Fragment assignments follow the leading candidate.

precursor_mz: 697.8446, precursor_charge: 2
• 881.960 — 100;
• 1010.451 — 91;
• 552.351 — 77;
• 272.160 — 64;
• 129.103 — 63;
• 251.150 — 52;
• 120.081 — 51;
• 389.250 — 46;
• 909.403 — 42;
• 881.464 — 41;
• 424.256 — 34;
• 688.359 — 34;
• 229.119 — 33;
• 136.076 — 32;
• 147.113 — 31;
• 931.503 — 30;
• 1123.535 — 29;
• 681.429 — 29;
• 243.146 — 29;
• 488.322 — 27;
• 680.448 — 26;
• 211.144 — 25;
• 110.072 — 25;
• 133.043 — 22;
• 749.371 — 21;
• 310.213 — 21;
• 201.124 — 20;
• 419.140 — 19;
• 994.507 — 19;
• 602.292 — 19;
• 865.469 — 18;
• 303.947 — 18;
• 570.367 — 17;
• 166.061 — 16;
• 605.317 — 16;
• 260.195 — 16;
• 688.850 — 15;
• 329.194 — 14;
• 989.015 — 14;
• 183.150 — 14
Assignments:
ion	m/z
imm F	120.08
imm C(cam)	133.04
b3+	272.16
y3+	329.19
p-H2O++	688.85
y6+	749.37
y7+	909.40
y8+	1010.45
b10+	1123.54
Sequence: TGLLTC[Carbamidomethyl]FSWGPR, fairly high, 90%
Chemical formula: C63H95N17O17S
Precursor mass error: -4.7 ppm
Explained intensity: 27%
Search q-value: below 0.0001
Neutral mass: 1393.675 Da
Order not shown by the fragments: T1-L3, F7-W9, P11-R12

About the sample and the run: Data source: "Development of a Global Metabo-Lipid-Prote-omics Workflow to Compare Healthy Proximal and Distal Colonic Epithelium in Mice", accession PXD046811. Taxon: Mus musculus. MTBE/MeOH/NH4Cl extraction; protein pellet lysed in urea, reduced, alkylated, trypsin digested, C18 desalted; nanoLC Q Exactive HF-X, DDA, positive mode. Digestion was done with trypsin. Run on Q Exactive HF-X, fragmented with HCD.